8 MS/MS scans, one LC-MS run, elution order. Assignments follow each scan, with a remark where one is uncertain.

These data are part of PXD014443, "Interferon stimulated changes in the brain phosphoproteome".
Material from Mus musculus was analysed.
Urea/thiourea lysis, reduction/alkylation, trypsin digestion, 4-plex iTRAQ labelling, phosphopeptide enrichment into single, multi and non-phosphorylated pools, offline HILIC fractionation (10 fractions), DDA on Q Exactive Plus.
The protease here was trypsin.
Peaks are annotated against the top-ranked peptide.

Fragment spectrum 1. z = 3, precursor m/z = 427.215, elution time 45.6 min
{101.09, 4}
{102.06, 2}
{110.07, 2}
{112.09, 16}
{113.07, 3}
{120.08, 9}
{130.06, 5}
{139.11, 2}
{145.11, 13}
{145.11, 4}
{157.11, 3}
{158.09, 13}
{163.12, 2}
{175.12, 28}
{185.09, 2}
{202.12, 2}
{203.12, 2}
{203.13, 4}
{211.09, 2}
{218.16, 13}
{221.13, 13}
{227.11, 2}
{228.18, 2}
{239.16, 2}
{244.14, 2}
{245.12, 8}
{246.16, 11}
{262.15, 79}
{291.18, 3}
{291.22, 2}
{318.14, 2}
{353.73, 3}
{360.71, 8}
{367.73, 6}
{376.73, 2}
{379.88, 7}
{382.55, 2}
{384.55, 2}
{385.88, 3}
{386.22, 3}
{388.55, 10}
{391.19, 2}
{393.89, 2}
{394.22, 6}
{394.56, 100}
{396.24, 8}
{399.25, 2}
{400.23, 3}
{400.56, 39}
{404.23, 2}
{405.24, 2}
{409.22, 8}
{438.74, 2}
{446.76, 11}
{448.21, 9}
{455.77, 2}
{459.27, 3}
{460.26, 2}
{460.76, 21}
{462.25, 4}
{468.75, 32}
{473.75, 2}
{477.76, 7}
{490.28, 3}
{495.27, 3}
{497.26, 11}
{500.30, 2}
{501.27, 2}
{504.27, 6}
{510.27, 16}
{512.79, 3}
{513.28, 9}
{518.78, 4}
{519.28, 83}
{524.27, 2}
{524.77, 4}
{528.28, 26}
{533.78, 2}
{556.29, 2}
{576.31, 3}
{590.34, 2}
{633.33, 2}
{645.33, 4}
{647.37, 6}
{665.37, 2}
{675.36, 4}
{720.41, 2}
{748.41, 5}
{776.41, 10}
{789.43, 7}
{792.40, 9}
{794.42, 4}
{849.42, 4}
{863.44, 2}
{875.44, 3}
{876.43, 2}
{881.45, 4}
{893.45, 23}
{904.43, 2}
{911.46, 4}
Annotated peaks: y1 +R (175.12), y2 +S (262.15), y3 +E (391.19), y4 +G (448.21), y5 +K(itraq4) (720.41), y5^2 (360.71), b1 +(itraq4)-T (246.16), y1-H2O (157.11), y1-NH3 (158.09), y2-H2O (244.14), y2-NH3 (245.12), y6-H3PO4 (789.43), y7-H3PO4^2 (468.75), b3-H3PO4 (462.25), b4-H3PO4^2 (367.73), b5-H3PO4^2 (396.24), b6-H3PO4^2 (460.76), b7-H3PO4^2 (504.27), a1 (218.16), parent-H3PO4^3 (394.56), internal K(itraq4)GE (459.27), Imm-E (102.06), Imm-R-NH3 (112.09), Imm-F (120.08), cleaved tag (145.11)
Candidate sequences:
1. (itraq4)-TFS(ph)K(itraq4)GESR - 90%
2. (itraq4)-T(ph)FSK(itraq4)GESR - 10%
Too few site-determining ions to place the modification firmly.
Elemental formula: C46[13C]6H87N14[15N]2O19P | Source protein: SAM and SH3 domain-containing protein 1 (Sash1, P59808) | Residues whose order the peaks leave open: F2-S3

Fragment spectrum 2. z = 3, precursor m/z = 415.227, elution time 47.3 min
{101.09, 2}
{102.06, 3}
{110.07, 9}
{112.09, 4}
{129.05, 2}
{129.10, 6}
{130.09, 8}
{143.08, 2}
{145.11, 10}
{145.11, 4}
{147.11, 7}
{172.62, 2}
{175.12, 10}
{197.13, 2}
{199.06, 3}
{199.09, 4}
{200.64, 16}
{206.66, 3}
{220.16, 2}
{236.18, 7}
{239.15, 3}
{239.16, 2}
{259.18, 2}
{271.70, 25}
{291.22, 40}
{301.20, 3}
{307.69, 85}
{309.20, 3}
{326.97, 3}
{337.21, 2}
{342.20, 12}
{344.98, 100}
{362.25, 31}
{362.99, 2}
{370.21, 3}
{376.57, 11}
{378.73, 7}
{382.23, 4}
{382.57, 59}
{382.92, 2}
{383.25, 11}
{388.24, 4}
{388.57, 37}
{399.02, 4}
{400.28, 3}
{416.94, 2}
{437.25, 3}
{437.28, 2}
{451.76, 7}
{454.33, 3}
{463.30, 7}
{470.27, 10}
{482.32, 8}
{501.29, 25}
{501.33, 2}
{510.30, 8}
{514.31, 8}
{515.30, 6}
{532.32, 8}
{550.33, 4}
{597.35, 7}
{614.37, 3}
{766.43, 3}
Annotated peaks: y1 +K(itraq4) (291.22), y2 +A (362.25), y3 +T (463.30), b2 +(itraq4)-VR (400.28), b2^2 (200.64), b4 +VD (614.37), b4^2 (307.69), y4-H3PO4 (532.32), y7-H3PO4^2 (451.76), b2-NH3 (383.25), b3-NH3 (482.32), b4-NH3 (597.35), b5-H3PO4^2 (342.20), parent-H3PO4^3 (382.57), Imm-R-NH3 (112.09), cleaved tag (145.11)
Candidate sequences:
1. (itraq4)-VRVDS(ph)TAK(itraq4) - 99%
Elemental formula: C44[13C]6H91N14[15N]2O18P | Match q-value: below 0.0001 | Source protein: T-complex protein 1 subunit beta (Cct2, P80314) | Residues whose order the peaks leave open: V1-R2, V3-D4

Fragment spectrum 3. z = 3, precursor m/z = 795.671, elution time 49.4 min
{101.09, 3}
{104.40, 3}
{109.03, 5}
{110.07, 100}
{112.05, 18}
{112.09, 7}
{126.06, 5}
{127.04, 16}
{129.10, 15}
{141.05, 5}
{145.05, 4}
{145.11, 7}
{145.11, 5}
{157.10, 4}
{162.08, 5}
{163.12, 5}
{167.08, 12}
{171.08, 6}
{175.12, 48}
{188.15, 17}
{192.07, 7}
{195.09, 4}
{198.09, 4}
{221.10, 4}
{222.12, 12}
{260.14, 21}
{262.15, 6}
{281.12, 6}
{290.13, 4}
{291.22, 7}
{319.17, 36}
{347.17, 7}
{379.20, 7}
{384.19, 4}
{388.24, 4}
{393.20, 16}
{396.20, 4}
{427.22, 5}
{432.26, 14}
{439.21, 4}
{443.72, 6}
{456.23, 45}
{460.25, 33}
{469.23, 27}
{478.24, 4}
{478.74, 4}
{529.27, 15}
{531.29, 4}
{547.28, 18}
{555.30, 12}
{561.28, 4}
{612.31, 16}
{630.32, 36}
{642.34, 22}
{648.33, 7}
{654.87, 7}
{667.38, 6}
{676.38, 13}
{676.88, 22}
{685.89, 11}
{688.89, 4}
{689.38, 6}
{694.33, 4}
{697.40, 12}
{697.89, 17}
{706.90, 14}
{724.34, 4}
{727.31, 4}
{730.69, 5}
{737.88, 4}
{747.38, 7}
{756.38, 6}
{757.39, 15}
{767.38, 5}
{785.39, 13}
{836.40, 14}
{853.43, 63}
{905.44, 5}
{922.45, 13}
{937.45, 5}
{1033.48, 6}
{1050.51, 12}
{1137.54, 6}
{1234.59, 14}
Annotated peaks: y1 +R (175.12), y2 +S (262.15), y3 +G (319.17), y4 +H (456.23), y5 +V (555.30), y6 +S (642.34), y7 +N (756.38), y8 +P (853.43), y8^2 (427.22), b1 +(itraq4)-D (260.14), b2 +S (347.17), b3 +L (460.25), b4 +S (547.28), b5 +T (648.33), b6 +H (785.39), b6^2 (393.20), b7^2 +T (443.72), y4-NH3 (439.21), y8-NH3 (836.40), y9-H3PO4 (922.45), y10-H3PO4 (1050.51), y11-H3PO4 (1137.54), y12-H3PO4 (1234.59), b4-H2O (529.27), b5-H2O (630.32), b6-H2O (767.38), b6-H2O^2 (384.19), b8-H3PO4^2 (478.24), a3 (432.26), a6 (757.39), internal HG (195.09), Imm-H (110.07), Imm-R-NH3 (112.09), cleaved tag (145.11), b8-H3PO4^2 13C (478.74)
Candidate sequences:
1. (itraq4)-DSLSTHTS(ph)PSQS(ph)PNSVHGSR - 95%
Elemental formula: C87[13C]3H147N30[15N]O41P2 | Source protein: Rabenosyn-5 (Rbsn, Q80Y56) | Residues whose order the peaks leave open: S8-S12

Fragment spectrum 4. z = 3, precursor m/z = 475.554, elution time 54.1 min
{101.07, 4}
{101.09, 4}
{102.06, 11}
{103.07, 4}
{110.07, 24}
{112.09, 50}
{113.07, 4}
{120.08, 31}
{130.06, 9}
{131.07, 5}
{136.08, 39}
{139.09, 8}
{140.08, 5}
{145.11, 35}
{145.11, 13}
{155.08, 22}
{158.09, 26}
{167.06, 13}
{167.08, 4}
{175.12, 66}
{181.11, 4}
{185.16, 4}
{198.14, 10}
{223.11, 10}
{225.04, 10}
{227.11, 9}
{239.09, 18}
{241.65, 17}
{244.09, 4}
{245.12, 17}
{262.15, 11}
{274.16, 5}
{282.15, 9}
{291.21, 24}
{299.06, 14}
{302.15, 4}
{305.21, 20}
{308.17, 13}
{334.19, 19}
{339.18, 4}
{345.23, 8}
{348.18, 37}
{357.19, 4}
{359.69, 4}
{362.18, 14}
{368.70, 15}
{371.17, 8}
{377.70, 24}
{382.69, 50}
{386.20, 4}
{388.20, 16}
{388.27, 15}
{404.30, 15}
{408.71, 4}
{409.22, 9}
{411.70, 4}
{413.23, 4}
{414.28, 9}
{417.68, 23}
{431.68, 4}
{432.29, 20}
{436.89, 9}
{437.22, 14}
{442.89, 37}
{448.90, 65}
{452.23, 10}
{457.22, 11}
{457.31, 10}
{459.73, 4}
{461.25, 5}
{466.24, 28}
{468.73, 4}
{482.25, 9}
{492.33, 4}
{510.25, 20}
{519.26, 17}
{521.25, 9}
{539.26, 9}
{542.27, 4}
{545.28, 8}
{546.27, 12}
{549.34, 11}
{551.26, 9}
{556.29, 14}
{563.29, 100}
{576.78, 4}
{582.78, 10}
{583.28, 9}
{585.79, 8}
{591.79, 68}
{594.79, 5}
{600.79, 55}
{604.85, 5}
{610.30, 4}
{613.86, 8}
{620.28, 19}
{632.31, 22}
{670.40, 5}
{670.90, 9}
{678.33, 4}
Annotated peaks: y1 +R (175.12), y2 +S (262.15), y3 +F (409.22), y4 +G (466.24), y5 +P (563.29), y5^2 (282.15), b1 +(itraq4)-Y (308.17), b3 +SG (452.23), b4 +S (539.26), b5^2 +R (348.18), b6^2 +S(ph) (431.68), y1-NH3 (158.09), y2-NH3 (245.12), y5-H2O (545.28), y5-NH3 (546.27), y6-H3PO4 (632.31), y10-H3PO4^2 (510.25), b4-H2O (521.25), b5-NH3 (678.33), b5-H2O^2 (339.18), b6-H3PO4^2 (382.69), b8-H3PO4^2 (459.73), b10-H3PO4^2 (576.78), parent-H3PO4^3 (442.89), internal PGF (302.15), internal SGSR (388.20), Imm-R-NH3 (112.09), Imm-F (120.08), Imm-Y (136.08), cleaved tag (145.11)
Candidate sequences:
1. (itraq4)-YSGSRS(ph)PGFSR - 99%
Elemental formula: C55[13C]3H90N18[15N]O21P | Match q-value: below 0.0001 | Source protein: Serine/threonine-protein kinase DCLK2 (Dclk2, Q6PGN3) | Residues whose order the peaks leave open: S2-G3

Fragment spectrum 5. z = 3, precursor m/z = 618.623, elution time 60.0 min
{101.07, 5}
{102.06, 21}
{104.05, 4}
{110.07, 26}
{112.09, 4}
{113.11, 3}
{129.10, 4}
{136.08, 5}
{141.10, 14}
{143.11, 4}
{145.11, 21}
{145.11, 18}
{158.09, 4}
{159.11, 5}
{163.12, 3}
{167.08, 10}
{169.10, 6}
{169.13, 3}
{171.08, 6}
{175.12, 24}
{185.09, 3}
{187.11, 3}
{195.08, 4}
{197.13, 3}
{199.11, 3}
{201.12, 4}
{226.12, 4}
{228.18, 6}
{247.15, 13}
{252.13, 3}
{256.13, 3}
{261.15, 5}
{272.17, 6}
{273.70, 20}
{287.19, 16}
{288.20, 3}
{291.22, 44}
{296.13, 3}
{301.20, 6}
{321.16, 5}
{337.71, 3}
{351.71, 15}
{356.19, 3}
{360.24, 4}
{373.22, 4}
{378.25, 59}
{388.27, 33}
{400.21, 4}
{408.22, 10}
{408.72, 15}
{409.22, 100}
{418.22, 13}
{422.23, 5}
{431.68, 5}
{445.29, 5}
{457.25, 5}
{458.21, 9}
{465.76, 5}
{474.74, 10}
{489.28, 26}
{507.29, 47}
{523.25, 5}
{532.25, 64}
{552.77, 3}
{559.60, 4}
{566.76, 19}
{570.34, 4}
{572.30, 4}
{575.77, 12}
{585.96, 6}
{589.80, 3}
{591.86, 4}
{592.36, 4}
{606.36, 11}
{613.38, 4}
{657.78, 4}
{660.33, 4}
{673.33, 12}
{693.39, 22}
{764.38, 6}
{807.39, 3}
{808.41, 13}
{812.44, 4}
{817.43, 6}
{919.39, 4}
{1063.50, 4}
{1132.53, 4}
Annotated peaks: y1 +K(itraq4) (291.22), y2 +S (378.25), y3 +E (507.29), y4 +V (606.36), y5 +S (693.39), y6 +D (808.41), b5^2 (458.21), y2-H2O (360.24), y3-H2O (489.28), b3-H3PO4^2 (287.19), b4-H3PO4^2 (351.71), b5-H3PO4 (817.43), b5-H3PO4^2 (409.22), b6-H3PO4^2 (474.74), b7-H3PO4 (1063.50), b7-H3PO4^2 (532.25), b8-H3PO4^2 (575.77), parent-H3PO4^3 (585.96), internal SV-CO (159.11), internal SV-H2O (169.10), internal SV (187.11), Imm-E (102.06), Imm-M (104.05), cleaved tag (145.11)
Candidate sequences:
1. (itraq4)-S(ph)K(itraq4)SEDMDSVESK(itraq4) - 50%
2. (itraq4)-SK(itraq4)S(ph)EDMDSVESK(itraq4) - 45%
Too few site-determining ions to place the modification firmly.
Source protein: Activating transcription factor 7-interacting protein 1 (Atf7ip, Q7TT18)

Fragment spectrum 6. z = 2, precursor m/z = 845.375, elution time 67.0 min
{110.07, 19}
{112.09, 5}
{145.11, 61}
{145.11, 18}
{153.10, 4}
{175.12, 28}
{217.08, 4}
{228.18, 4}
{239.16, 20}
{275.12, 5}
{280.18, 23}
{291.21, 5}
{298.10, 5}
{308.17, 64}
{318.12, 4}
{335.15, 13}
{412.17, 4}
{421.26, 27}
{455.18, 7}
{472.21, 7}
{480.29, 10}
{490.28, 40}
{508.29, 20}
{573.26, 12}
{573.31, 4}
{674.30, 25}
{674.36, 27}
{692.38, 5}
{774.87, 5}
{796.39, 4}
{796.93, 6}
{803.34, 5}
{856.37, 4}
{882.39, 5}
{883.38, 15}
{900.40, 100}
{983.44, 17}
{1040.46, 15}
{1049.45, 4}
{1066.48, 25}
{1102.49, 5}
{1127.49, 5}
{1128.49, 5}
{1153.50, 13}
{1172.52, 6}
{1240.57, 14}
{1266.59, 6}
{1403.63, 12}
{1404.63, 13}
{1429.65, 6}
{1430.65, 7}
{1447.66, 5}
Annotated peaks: y1 +R (175.12), y2 +C(cam) (335.15), y3 +H (472.21), y4 +T (573.26), y5 +T (674.30), y6 +E (803.34), y7 +P (900.40), b1 +(itraq4)-Y (308.17), b2 +L (421.26), b3 +S (508.29), y2-NH3 (318.12), y3-NH3 (455.18), y7-H2O (882.39), y7-NH3 (883.38), y8-H3PO4 (983.44), b3-H2O (490.28), b5-H3PO4 (692.38), a1 (280.18), a3 (480.29), parent-H3PO4^2 (796.39), internal HC(cam) (298.10), Imm-H (110.07), Imm-R-NH3 (112.09), cleaved tag (145.11)
Candidate sequences:
1. (itraq4)-YLSTT(ph)PETTHC(cam)R - 80%
2. (itraq4)-YLS(ph)TTPETTHC(cam)R - 20%
Too few site-determining ions to place the modification firmly.
Source protein: Zinc finger and BTB domain-containing protein 20 (Zbtb20, Q8K0L9)

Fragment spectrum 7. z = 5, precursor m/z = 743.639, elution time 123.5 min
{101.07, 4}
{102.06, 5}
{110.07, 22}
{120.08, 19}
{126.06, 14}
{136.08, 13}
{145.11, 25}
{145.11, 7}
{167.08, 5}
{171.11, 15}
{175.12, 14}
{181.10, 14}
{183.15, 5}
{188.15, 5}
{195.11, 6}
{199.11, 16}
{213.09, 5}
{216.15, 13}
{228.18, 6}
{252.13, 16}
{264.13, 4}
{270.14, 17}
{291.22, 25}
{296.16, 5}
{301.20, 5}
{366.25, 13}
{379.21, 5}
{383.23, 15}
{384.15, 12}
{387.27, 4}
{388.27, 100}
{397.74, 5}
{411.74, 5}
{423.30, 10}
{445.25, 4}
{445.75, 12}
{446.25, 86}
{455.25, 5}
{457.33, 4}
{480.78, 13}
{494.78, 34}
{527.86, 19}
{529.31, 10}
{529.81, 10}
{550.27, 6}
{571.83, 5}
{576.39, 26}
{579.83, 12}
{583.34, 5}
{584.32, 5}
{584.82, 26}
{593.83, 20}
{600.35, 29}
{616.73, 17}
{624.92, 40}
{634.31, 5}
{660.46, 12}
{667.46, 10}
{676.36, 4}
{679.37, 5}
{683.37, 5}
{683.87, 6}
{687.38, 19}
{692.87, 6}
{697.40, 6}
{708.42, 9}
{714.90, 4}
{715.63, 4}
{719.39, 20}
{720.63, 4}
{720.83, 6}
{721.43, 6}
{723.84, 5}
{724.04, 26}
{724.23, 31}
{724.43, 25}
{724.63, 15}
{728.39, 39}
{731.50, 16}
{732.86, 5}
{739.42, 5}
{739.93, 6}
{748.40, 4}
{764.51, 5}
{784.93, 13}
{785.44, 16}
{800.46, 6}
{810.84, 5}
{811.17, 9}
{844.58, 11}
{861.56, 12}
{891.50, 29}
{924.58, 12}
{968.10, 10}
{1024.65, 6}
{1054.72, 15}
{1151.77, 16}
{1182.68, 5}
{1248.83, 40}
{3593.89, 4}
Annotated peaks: y1 +K(itraq4) (291.22), y2 +P (388.27), y3 +K(itraq4) (660.46), y4 +A (731.50), y4^2 (366.25), y5 +L (844.58), y7 +PL (1054.72), y7^2 (527.86), y8 +P (1151.77), y8^2 (576.39), y9 +P (1248.83), y9^2 (624.92), y13^2 (924.58), y13^3 (616.73), y14^2 +S (968.10), y15^2 +L (1024.65), y19^3 (810.84), b1 +(itraq4)-A (216.15), b2 +Y (379.21), b4 +GN (550.27), b5^2 +K(itraq4) (411.74), b6-H3PO4 (891.50), b6-H3PO4^2 (446.25), b7-H3PO4^2 (494.78), b9-H3PO4^2 (593.83), b11-H3PO4^2 (692.87), b11-H2O^2 (732.86), b12-H3PO4^2 (728.39), b13-H3PO4^2 (784.93), a1 (188.15), parent-H3PO4^5 (724.04), internal PT-CO (171.11), internal PT-H2O (181.10), internal PP (195.11), internal PT (199.11), internal PTA-H2O (252.13), internal PTA (270.14), internal PPT (296.16), internal PTAL (383.23), internal LAK(itraq4) (457.33), internal PTALLS (583.34), internal PTK(itraq4)E (600.35), internal PLLAK(itraq4) (667.46), internal PTK(itraq4)EP (697.40), internal PPLLAK(itraq4) (764.51), Imm-E (102.06), Imm-Y (136.08), cleaved tag (145.11), parent-H3PO4^5 13C (724.23), parent-H3PO4^5 13C2 (724.43), parent-H3PO4^5 13C3 (724.63), b13-H3PO4^2 13C (785.44), y19^3 13C (811.17)
Candidate sequences:
1. (itraq4)-AYGNK(itraq4)S(ph)PPTPTALLSPTK(itraq4)EPPPLLAK(itraq4)PK(itraq4) - 90%
Elemental formula: C155[13C]15H282N38[15N]5O46P | Source protein: Palladin (Palld, Q9ET54) | Residues whose order the peaks leave open: G3-N4, S6-T9, P10-L13, P16-E19, P22-L23

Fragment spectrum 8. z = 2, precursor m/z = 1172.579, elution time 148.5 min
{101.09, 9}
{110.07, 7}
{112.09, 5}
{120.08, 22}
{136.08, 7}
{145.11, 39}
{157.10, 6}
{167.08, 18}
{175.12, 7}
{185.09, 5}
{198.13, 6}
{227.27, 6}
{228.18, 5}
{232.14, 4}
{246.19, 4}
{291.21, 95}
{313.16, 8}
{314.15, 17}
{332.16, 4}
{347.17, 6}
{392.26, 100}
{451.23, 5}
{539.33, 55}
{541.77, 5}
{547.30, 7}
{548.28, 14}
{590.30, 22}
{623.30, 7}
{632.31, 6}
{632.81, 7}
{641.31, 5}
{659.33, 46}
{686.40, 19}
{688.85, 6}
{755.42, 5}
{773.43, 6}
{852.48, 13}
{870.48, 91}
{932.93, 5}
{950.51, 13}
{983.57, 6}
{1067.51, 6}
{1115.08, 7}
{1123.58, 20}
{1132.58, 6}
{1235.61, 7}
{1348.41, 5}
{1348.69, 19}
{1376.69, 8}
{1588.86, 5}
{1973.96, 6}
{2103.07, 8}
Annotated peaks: y1 +K(itraq4) (291.21), y2 +T (392.26), y3 +F (539.33), y4 +F (686.40), y5 +S (773.43), y6 +P (870.48), y7 +L (983.57), b1 +(itraq4)-S (232.14), b2 +D (347.17), b4 +SR (590.30), y5-H2O (755.42), y6-H2O (852.48), y16-H3PO4^2 (950.51), b5-H3PO4 (659.33), b11-H3PO4^2 (632.31), b12-H3PO4 (1376.69), b12-H3PO4^2 (688.85), parent-H3PO4^2 (1123.58), internal PS-CO (157.10), internal PS-H2O (167.08), internal PS (185.09), internal PSF-H2O (314.15), internal PSF (332.16), Imm-R-NH3 (112.09), Imm-F (120.08), Imm-Y (136.08), cleaved tag (145.11), b11-H3PO4^2 13C (632.81)
Candidate sequences:
1. (itraq4)-SDSRS(ph)PGSISYLPSFFTK(itraq4) - 80%
2. (itraq4)-SDSRSPGS(ph)ISYLPSFFTK(itraq4) - 10%
3. (itraq4)-SDSRSPGSIS(ph)YLPSFFTK(itraq4) - 5%
Too few site-determining ions to place the modification firmly.
Source protein: Nuclear receptor corepressor 1 (Ncor1, Q60974)